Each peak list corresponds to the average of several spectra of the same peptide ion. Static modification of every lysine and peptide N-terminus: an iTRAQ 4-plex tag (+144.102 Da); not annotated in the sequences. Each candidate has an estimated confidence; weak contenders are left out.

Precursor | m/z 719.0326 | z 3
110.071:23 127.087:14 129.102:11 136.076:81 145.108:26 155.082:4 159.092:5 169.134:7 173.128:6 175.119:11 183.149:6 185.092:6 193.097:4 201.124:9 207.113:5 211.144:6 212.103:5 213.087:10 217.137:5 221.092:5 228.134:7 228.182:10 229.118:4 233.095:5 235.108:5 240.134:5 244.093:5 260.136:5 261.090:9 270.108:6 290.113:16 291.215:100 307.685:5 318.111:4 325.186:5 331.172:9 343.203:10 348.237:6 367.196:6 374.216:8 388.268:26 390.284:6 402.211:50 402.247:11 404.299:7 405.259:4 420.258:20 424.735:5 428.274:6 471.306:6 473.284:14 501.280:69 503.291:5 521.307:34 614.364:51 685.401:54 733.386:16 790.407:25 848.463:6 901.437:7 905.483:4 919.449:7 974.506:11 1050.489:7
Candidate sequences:
* DAAVLAYGSIMEGPDTEK: near certain
Chemical formula: C88[13C]6H151N21[15N]2O32S | Calculated monoisotopic mass: 2154.0758 Da | Bonds covered: 15 of 17 | Residues whose order the peaks leave open: S9-I10, P14-D15
Peaks accounted for:
  127.087 int. GP-CO
  136.076 Y immonium
  145.108 whole tag
  155.082 int. GP
  173.128 int. SI-CO
  185.092 int. PD-CO
  193.097 int. YG-CO
  201.124 int. SI
  207.113 int. AY-CO
  213.087 int. PD
  221.092 int. YG
  233.095 int. ME-CO
  235.108 int. AY
  260.136 b1
  261.090 int. ME
  270.108 int. GPD
  291.215 y1
  318.111 int. MEG
  331.172 b2
  367.196 y5++
  374.216 a3
  402.211 b3
  402.247 y2-H2O
  420.258 y2
  473.284 a4
  501.280 b4
  503.291 y3-H2O
  521.307 y3
  614.364 b5
  685.401 b6
  733.386 y5
  790.407 y6
  848.463 b7
  901.437 y7-H2O
  905.483 b8
  919.449 y7
  974.506 b9-H2O
  1050.489 y8

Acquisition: The sample is from Plasmodium falciparum. The fragmentation method was HCD.